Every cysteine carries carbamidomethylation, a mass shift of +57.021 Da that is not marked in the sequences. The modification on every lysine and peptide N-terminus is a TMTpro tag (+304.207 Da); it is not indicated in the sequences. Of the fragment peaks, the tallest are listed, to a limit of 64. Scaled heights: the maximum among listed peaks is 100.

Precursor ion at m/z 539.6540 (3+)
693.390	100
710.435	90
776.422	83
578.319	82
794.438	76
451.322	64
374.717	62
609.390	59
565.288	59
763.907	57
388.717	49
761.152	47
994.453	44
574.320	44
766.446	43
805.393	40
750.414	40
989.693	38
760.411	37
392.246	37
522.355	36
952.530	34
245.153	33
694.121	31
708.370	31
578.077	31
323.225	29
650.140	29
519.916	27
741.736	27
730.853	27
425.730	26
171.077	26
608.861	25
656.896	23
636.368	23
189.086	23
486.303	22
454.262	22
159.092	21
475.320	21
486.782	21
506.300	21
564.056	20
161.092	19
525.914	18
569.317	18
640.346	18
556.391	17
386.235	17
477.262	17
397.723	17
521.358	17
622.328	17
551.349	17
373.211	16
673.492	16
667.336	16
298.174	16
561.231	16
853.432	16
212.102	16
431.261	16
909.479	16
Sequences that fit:
1. SPFGTITSAK (prob. 0.99)
Mods: only the fixed ones
Calculated monoisotopic mass: 1615.9431 Da
Precursor error: -1.8 ppm
Neutral mass: 1615.940 Da
Termini: one end was not made by the enzyme
Stretches of unproven order: P2-F3
Fragment assignments: 373.211 int GTIT | 392.246 b1+ | 451.322 y1+ | 522.355 y2+ | 609.390 y3+ | 636.368 b3+ | 693.390 b4+ | 710.435 y4+ | 766.446 a5+ | 776.422 b5-H2O+ | 794.438 b5+

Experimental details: The sample was obtained from Homo sapiens. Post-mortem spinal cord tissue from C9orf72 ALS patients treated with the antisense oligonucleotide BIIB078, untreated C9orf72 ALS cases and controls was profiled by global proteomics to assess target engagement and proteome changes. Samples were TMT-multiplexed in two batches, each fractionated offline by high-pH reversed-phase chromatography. The sample: run type: fraction series; material: spinal cord tissue; extract: high-pH reversed-phase peptide fraction; fraction: 23. For digestion, trypsin was used. These are HCD spectra acquired on Orbitrap Astral.